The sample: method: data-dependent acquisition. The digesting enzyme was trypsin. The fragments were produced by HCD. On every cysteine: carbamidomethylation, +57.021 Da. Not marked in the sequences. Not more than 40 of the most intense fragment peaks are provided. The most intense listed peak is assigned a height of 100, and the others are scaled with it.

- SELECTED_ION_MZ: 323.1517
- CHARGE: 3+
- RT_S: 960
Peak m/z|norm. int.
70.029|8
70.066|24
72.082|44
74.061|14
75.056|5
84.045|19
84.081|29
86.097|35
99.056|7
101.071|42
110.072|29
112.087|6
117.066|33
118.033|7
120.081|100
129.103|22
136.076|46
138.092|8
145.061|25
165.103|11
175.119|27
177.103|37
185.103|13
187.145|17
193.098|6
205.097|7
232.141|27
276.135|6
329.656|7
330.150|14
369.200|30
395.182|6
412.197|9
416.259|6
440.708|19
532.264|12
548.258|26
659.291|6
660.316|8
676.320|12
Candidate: no reliable match